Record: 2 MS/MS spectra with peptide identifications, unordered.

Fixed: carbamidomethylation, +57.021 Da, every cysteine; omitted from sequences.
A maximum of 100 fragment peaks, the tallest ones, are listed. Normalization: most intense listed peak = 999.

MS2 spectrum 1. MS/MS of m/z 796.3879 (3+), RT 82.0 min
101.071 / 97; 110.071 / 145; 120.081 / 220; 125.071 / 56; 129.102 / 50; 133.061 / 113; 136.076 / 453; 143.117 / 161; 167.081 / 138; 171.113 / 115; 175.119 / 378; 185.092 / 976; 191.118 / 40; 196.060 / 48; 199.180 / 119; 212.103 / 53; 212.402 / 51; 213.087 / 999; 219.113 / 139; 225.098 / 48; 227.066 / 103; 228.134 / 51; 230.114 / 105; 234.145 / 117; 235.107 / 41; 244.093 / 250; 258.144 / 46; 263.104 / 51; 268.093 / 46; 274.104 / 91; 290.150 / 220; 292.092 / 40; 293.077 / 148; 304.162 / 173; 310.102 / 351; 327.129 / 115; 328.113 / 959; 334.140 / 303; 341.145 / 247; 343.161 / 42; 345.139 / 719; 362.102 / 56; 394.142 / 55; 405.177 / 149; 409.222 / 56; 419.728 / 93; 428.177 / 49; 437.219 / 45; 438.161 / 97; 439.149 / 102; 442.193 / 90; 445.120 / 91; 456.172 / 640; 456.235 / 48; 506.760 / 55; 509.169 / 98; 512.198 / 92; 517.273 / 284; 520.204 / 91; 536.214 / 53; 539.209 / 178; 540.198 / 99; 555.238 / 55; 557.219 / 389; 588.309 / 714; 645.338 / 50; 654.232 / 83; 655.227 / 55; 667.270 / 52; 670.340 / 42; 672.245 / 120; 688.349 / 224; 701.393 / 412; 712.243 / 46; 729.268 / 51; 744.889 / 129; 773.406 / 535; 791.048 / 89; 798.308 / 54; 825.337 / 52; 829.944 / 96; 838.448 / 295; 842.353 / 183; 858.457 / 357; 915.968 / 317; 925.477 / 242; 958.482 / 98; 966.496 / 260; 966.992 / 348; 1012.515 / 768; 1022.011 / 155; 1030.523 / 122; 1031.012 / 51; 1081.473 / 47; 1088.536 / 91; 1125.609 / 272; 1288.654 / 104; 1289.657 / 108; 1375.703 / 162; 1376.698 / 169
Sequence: DPDQTDGLGLSYLSSHIANVER
How sure: 99%
Lower-ranked matches: none
Modifications: none; Chemical formula: C101H159N29O38; Mass error: +0.7 ppm; Share of listed intensity explained: 81%; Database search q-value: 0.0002; Protein: Gelsolin (GSN, P06396)
Peak assignments: imm Q (101.071) | imm H (110.071) | imm Y (136.076) | int. GL-CO (143.117) | int. GL (171.113) | y1 (175.119) | a2 (185.092) | int. QT-H2O (212.103) | b2 (213.087) | int. SH (225.098) | int. GLG (228.134) | int. QT (230.114) | int. DQ (244.093) | int. GLS (258.144) | int. TDG (274.104) | y2 (304.162) | b3-H2O (310.102) | int. DQT-H2O (327.129) | b3 (328.113) | int. PDQ (341.145) | int. NVE (343.161) | int. DQT (345.139) | int. SHIA (409.222) | y7^2 (419.728) | a4 (428.177) | b4-H2O (438.161) | b4-NH3 (439.149) | int. PDQT (442.193) | b4 (456.172) | y9^2 (506.760) | y4 (517.273) | b5-H2O (539.209) | b5-NH3 (540.198) | b5 (557.219) | y5 (588.309) | b6-H2O (654.232) | b6-NH3 (655.227) | b6 (672.245) | y12^2 (688.349) | y6 (701.393) | b7-NH3 (712.243) | b7 (729.268) | y13^2 (744.889) | y14^2 (773.406) | y15^2 (829.944) | y7 (838.448) | b8 (842.353) | y16^2 (858.457) | y17^2 (915.968) | y8 (925.477) | y18^2 (966.496) | y18^2 iso1 (966.992) | y9 (1012.515) | y19-NH3^2 (1022.011) | y19^2 (1030.523) | b11-H2O (1081.473) | y10 (1125.609) | y11 (1288.654) | y11 iso1 (1289.657) | y12 (1375.703) | y12 iso1 (1376.698)

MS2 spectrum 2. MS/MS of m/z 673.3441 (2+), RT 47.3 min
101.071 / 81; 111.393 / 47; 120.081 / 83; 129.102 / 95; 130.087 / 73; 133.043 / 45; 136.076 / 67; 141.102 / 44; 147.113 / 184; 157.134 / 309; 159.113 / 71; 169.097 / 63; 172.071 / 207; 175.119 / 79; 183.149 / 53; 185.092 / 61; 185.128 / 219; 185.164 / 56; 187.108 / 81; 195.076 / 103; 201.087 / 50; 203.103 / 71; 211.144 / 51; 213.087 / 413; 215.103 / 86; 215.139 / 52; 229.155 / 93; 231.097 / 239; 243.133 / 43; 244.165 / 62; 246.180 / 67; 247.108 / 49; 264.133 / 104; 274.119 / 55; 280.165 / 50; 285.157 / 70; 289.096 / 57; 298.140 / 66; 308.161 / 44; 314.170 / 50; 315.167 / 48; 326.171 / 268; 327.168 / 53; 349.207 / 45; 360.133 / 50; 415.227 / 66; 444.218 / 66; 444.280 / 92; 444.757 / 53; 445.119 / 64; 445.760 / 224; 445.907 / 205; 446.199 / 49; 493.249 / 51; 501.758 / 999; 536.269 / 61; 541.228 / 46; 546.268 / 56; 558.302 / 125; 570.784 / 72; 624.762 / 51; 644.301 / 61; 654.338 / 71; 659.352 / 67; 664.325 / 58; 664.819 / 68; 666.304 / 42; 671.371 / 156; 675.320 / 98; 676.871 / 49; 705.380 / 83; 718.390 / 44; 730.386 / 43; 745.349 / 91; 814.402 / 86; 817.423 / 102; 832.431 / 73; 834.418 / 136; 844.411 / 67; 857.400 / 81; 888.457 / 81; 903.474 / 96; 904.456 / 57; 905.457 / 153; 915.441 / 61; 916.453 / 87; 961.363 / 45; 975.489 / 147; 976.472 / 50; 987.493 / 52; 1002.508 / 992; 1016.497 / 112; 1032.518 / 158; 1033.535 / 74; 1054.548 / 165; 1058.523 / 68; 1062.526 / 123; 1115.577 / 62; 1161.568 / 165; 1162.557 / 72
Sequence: ETLPAEQDLTTK
How sure: 95%
Lower-ranked matches: none
Modifications: none; Chemical formula: C57H96N14O23; Mass error: -2.7 ppm; Share of listed intensity explained: 39%; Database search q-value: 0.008; Protein: Proteasome subunit alpha type-1 (PSMA1, P25786)
Peak assignments: imm Q (101.071) | y1-H2O (129.102) | y1-NH3 (130.087) | y1 (147.113) | a2 (203.103) | b2-H2O (213.087) | b2 (231.097) | int. PAE (298.140) | b3-H2O (326.171) | y3 (349.207) | y4-H2O (444.280) | y9-NH3^2 (493.249) | y9^2 (501.758) | int. PAEQD (541.228) | y10^2 (558.302) | y6 (705.380) | y7 (834.418) | y8 (905.457) | y9 (1002.508)

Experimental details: The sample comes from Homo sapiens. Global proteomics of tracheal aspirate and plasma from intubated extremely premature infants with lung injury, to find the composition and origin of lung fluid proteins and candidate biomarkers of later respiratory outcome. This deposit contains tracheal aspirate and plasma runs from different infants. Enzymatic digestion was performed using trypsin. The measurements used Q Exactive as the mass spectrometer and HCD for fragmentation.